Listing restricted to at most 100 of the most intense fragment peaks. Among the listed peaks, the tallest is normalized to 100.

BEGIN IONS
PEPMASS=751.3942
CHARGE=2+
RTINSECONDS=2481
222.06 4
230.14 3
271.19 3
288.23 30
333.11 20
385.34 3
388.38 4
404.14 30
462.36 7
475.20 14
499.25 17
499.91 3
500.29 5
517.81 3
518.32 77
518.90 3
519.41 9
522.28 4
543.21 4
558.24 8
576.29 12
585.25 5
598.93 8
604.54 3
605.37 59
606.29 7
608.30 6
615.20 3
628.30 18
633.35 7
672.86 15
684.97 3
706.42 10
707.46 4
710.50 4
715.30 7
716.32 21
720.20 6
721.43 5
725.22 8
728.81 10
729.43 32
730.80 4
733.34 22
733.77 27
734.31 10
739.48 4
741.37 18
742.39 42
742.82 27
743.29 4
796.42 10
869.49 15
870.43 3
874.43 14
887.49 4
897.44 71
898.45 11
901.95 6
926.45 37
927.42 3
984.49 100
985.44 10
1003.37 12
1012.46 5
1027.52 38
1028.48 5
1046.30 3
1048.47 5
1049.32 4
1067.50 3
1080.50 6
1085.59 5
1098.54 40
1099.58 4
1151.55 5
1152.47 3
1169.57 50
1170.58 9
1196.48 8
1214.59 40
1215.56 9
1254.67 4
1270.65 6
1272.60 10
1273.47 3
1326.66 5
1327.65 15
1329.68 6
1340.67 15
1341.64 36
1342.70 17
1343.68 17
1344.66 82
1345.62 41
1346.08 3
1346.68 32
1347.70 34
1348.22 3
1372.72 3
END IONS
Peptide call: (+304.21)-VAEPEGPVEDR - 85%; (+304.21)-VAEEPGPVEDR - 5%
The order of two neighbouring residues is in doubt.
Chemical formula: C58[13C]7H105N15[15N]2O23; Precursor mass error: -0.4 ppm; Explained intensity: 25%; Bonds covered: 6 of 10; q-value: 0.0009; Species: Streptomyces formicae; Neutral mass: 1500.774 Da
Labelled peaks, taking the likeliest candidate: 984.49: b(7), 518.32: y(4), 742.39: precursor-18^2+, 1098.54: y(10), 1027.52: y(9), 869.49: b(6)-18, 1327.65: b(10), 576.29: a(3), 898.45: y(8), 985.44: b(7) 13C, 1080.50: y(10)-18, 1028.48: y(9) 13C, 1099.58: y(10) 13C, 887.49: b(6), 870.43: b(6)-18 13C

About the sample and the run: Sample source (organism): Streptomyces formicae. Proteolytic enzyme: trypsin. Spectra were recorded on Orbitrap Eclipse using CID fragmentation. Fragment m/z values are accurate only to about 0.5.